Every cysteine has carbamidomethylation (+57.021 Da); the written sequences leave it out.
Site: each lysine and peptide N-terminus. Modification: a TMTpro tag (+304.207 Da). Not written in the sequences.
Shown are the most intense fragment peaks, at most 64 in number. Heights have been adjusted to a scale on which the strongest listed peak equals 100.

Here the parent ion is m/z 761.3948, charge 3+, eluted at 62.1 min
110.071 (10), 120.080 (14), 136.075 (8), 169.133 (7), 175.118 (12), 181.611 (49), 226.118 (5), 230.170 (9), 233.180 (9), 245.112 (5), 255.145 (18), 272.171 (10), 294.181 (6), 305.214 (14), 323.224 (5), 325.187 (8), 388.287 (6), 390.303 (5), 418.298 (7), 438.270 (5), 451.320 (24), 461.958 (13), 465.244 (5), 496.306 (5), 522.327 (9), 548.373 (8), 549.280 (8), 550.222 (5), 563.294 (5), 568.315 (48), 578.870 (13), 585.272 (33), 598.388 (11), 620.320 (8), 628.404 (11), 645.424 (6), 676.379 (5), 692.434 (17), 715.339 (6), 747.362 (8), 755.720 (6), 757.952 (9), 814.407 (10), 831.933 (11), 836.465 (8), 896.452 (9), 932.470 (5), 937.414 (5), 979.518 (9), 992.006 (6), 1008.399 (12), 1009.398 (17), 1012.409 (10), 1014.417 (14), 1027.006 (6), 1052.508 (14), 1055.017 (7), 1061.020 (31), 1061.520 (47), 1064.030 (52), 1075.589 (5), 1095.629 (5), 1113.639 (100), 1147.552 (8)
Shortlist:
1. GEELGGGQDPVQLLSGFPR with a sodium ion in place of a proton (+21.982 Da) (unlocalised): 0.40
Measured neutral mass: 2281.163 Da
Peak assignments: Imm-F 120.08, y1 175.12, y2-17 255.15, y2 272.17, intact tag 305.21, PVQ internal 325.19, PVQL internal 438.27, y5 563.29, b3 620.32, y6 676.38, p-17^3 755.72, y16^2 831.93, y17^2 896.45, y10-18 1095.63, y10 1113.64

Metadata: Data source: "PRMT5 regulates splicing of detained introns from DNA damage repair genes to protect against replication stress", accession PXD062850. This one is from Homo sapiens. Urea lysis, reduction and alkylation, chloroform-methanol precipitation, LysC/trypsin digestion, TMT labelling, basic pH reversed-phase fractionation (96 concatenated to 24, 12 analysed), LC-MS/MS on Orbitrap Eclipse. Sample details: material: Merkel cell carcinoma cells. The digest was prepared with trypsin. Peptides were fragmented with HCD and the spectra were recorded on Orbitrap Eclipse.